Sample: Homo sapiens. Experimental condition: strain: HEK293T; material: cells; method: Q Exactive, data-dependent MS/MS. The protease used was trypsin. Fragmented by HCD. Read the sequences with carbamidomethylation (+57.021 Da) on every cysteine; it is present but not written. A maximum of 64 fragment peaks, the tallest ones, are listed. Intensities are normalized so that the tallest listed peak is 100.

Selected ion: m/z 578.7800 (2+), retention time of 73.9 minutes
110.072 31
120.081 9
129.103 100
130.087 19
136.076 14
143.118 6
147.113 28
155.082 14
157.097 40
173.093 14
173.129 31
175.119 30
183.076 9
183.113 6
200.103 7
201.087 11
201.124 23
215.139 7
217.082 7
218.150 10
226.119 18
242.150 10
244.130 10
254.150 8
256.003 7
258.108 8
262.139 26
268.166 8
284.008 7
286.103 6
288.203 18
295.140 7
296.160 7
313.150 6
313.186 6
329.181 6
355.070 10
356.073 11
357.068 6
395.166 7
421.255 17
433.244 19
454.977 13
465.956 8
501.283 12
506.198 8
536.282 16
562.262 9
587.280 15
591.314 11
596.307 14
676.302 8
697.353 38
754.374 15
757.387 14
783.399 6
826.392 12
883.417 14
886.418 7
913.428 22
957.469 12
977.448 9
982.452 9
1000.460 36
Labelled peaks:
129.10	a1
130.09	y1-NH3
136.08	immonium Y
147.11	y1
157.10	b1
200.10	int(QA)
201.12	y2-NH3
217.08	int(SE)
218.15	y2
226.12	b2-H2O
244.13	b2
313.15	b3-H2O
329.18	y3-NH3
433.24	y4
596.31	y5
697.35	y6
826.39	y7
913.43	y8
982.45	y9-H2O
1000.46	y9
Peptide call: (carb)-LSSETYSQAK (very high)
Mods: carbamylation on the N-terminus | Molecular formula: C48H77N13O20 | Calculated mass: 1155.5408 Da | Protein's organism: Homo sapiens | Order not fixed by the main ion series: S7-Q8